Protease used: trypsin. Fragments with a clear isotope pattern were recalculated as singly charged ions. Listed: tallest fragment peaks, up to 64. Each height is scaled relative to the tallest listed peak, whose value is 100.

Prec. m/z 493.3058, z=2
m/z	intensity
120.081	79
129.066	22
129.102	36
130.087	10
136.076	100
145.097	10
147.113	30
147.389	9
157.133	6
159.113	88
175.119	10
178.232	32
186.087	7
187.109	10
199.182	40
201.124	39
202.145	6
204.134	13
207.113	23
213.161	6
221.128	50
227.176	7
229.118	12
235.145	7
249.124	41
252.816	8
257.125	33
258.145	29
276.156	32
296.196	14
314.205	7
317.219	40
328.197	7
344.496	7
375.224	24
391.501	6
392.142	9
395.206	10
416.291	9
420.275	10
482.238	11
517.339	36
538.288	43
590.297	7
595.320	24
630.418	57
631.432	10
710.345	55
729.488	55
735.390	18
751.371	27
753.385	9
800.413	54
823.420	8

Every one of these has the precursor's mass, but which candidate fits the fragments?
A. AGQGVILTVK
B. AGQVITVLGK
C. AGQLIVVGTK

Candidate B.

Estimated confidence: very high, 99%
What each peak is: 147.113 y1 | 204.134 y2 | 317.219 y3 | 416.291 y4 | 517.339 y5 | 630.418 y6 | 729.488 y7 | 129.066 b2 | 257.125 b3 | 129.102 y1-H2O | 130.087 y1-NH3 | 187.109 y2-NH3 | 420.275 y8-H2O++ | 296.196 int VIT-H2O | 314.205 int VIT